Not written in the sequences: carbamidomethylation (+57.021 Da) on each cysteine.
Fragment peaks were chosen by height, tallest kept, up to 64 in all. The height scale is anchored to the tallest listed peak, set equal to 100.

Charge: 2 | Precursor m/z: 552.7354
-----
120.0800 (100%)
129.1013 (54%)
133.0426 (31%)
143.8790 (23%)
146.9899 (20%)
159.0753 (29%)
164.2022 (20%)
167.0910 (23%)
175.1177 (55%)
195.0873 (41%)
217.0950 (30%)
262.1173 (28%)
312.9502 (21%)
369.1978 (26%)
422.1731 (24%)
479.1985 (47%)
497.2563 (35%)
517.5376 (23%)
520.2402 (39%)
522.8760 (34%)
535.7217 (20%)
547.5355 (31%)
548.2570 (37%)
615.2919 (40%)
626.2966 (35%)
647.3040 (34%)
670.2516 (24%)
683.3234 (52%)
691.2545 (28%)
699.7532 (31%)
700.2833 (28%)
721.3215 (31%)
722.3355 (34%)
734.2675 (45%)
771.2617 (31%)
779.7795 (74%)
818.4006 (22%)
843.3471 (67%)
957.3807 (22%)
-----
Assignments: y1 +R at 175.1177 | y3 +GH at 369.1978 | y4 +Q at 497.2563 | y5 +E at 626.2966 | y6 +G at 683.3234 | y7 +C at 843.3471 | y7 2+ at 422.1731 | y8 +N at 957.3807 | y8 2+ at 479.1985 | b2 +FN at 262.1173 | F immonium at 120.0800 | C(cam) immonium at 133.0426
Proposed peptides:
#1 FNCGEQGHR: 99%
Chemical formula: C44H65N17O15S | Calculated monoisotopic mass: 1103.4567 Da | Precursor mass error: -0.4 ppm | Matched intensity: 38% | Bond coverage: 7 of 8 | Observed mass: 1103.456 Da | Order not shown by the fragments: G7-H8

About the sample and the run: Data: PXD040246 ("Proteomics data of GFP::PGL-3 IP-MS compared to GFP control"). organism=Caenorhabditis elegans. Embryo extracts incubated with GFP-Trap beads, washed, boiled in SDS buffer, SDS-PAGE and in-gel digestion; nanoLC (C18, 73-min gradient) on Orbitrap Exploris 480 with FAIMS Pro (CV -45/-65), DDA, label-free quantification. The digesting enzyme was trypsin. Peptides were fragmented with HCD and the spectra were recorded on Orbitrap Exploris 480.